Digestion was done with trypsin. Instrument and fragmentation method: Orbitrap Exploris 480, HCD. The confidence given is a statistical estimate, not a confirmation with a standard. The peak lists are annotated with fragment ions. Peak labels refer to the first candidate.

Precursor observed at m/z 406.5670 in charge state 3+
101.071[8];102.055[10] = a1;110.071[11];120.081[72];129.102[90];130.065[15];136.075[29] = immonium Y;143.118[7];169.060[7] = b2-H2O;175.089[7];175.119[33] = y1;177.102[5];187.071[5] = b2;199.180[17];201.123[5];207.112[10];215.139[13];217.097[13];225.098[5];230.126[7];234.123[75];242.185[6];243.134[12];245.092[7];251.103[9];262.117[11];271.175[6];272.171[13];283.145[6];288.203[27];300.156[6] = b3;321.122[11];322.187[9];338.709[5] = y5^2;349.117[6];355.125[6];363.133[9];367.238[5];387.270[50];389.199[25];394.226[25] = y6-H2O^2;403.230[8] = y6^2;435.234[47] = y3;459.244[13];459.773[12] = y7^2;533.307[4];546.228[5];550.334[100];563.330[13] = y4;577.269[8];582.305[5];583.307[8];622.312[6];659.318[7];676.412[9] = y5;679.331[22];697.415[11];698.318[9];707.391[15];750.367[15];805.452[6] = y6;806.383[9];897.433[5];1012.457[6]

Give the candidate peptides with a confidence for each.
EGLIEIKPYR
Conf.: very strong
Likely co-fragmented peptide: LLKEQDFAGYHFR, charge 4, m/z 406.71; its peaks: y2 322.187, y3 459.244, y4 622.312, y5 679.331, y6 750.367, y7 897.433, y8 1012.457